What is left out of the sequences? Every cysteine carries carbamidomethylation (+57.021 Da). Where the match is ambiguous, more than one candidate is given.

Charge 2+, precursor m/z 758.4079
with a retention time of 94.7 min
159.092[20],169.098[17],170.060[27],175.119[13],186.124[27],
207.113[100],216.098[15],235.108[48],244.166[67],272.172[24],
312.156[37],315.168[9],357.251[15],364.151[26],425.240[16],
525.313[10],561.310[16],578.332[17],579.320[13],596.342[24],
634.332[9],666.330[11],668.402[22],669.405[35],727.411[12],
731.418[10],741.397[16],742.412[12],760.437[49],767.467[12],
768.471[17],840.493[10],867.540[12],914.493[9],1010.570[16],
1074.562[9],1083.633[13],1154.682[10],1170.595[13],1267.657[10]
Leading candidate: SFEASQVVPDVIPK [good]
Elemental formula: C69H110N16O22
Precursor error: +2.1 ppm
Intensity explained: 41%
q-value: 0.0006
Observed mass: 1514.801 Da
Residues whose order the peaks leave open: S1-F2, A4-V7, P9-V11, P13-K14
What each peak is: 207.113 a2 | 235.108 b2 | 244.166 y2 | 312.156 internal-VPD | 315.168 internal-SQV | 357.251 y3 | 364.151 b3 | 425.240 internal-PDVI | 668.402 y6 | 767.467 y7

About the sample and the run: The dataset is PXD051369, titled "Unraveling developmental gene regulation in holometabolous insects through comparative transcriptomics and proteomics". The sample material stems from Bombyx mori. Experimental condition: material: whole animal; time: egg, freshly laid (white); stage: egg. The peptides result from digestion with trypsin. Spectra from Orbitrap Exploris 480, fragmentation method HCD.